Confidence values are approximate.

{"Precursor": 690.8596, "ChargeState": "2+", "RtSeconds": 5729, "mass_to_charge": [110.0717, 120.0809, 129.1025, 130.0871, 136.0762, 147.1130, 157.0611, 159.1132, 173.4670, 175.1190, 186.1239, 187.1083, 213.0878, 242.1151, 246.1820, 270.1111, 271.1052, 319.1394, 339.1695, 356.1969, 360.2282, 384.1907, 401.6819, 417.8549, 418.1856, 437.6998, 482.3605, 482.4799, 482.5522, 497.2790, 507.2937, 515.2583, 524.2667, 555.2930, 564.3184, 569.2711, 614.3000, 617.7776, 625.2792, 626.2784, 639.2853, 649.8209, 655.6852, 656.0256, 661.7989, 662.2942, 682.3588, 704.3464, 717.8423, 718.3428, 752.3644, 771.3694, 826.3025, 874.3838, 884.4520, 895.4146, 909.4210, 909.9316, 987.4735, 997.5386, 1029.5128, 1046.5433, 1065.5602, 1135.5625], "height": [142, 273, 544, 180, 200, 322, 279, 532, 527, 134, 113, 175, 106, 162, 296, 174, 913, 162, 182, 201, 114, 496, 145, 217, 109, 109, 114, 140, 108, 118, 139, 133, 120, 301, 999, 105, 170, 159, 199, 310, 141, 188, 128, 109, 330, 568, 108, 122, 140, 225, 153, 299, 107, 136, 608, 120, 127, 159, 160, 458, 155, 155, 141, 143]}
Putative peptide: [+27.9949]-GANILLTDHGDVK
Match confidence: 85%
Alternatives: n/a
Modified residues: formylation on the N-terminus | Chemical formula: C59H97N17O21 | Calculated mass: 1379.7045 Da | Matched intensity: 35% | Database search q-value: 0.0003 | Protein match: Mitogen-activated protein kinase kinase kinase kinase 5 (MAP4K5, Q9Y4K4) | Organism: Homo sapiens | Precursor neutral mass: 1379.705 Da | Residues whose order the peaks leave open: G1-A2, T7-D8, H9-D11
Interpreted peaks:
147.11: y1
246.18: y2
555.29: y5
771.37: y7
884.45: y8
997.54: y9
157.06: b2
271.11: b3
384.19: b4
497.28: b5
129.10: y1-H2O
130.09: y1-NH3
356.20: a4
110.07: imm. H

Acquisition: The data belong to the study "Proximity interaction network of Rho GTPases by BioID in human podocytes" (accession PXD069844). The sample analysed here came from Homo sapiens. BioID proximity labelling in immortalized human podocytes with BirA-tagged RhoA, Rac1 and Cdc42 baits. Baits cover wild-type, nucleotide-free and constitutively active forms to map interactors of each nucleotide state. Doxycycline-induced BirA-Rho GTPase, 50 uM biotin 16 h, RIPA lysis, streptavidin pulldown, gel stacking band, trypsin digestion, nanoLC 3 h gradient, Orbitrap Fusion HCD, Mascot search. Experimental condition: material: immortalized podocytes, streptavidin pulldown; treatment: BioID bait Rac1; genotype: wild type. Protease used: trypsin. Note that the instrument was Orbitrap Fusion.